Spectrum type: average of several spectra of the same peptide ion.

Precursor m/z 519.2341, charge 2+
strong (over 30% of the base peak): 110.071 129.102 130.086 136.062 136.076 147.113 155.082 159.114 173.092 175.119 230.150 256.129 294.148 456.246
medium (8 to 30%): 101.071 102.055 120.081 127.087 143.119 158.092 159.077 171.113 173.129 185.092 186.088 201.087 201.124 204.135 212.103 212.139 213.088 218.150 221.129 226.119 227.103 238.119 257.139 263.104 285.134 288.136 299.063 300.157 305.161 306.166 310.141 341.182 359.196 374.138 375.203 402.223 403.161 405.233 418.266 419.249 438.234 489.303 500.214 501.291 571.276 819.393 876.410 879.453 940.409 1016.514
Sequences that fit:
#1 PGTFDPEM(ox)K, probability 0.99
Molecular formula: C45H68N10O16S
Calculated mass: 1036.4535 Da
Intensity explained: 47%
Bonds covered: 5 of 8
Protein: Cell division protein ZipA (zipA, P77173)
Protein positions: 251-259
Order not shown by the fragments: F4-E7
Labelled peaks: 456.246 = y4-CH4SO; 155.082 = b2; 129.102 = y1-H2O; 147.113 = y1; 294.148 = y2; 230.150 = y2-CH4SO; 256.129 = b3; 130.086 = y1-NH3; 120.081 = immonium F; 876.410 = y8-CH4SO; 127.087 = a2; 102.055 = immonium E; 500.214 = b5-H2O; 374.138 = PEM(ox) internal; 238.119 = b3-H2O; 359.196 = y3-CH4SO; 819.393 = y7-CH4SO; 571.276 = y5-CH4SO; 940.409 = y8

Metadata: Source organism: Escherichia coli. Peptide fragmentation: HCD.